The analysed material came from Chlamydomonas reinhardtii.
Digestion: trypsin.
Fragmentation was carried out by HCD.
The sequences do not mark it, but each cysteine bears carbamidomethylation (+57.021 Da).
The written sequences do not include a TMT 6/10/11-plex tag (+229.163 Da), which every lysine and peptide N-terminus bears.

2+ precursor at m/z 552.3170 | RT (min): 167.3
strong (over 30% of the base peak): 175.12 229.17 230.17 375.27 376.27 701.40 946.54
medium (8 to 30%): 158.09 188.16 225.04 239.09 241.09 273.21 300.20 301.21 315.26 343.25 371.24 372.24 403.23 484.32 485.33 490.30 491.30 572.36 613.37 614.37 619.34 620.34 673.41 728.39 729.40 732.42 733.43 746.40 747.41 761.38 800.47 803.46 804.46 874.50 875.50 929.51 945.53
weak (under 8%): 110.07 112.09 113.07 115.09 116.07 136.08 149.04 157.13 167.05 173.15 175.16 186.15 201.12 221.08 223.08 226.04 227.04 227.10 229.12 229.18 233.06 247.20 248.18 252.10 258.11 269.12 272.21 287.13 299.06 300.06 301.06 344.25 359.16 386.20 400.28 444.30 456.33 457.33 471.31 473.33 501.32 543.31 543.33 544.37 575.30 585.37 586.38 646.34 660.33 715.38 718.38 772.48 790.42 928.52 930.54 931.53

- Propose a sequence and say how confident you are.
  LTGAEVER
Confidence in the match: 99%
Close rivals: none

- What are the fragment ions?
  - 230.17: intact tag
- 175.12: y1
- 701.40: b5
- 761.38: y7
- 572.36: b4
- 929.51: b7
- 343.25: b1
- 800.47: b6
- 673.41: a5
- 403.23: y3
- 315.26: a1
- 158.09: y1-NH3
- 501.32: b3
- 112.09: imm. R-NH3
- 660.33: y6
- 287.13: y2-NH3
- 444.30: b2
- 544.37: a4
- 359.16: internal TGAE
- 386.20: y3-NH3
- 772.48: a6
- 258.11: internal GAE
- 543.31: parent-H2O++
- 473.33: a3

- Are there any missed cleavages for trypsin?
  No, none.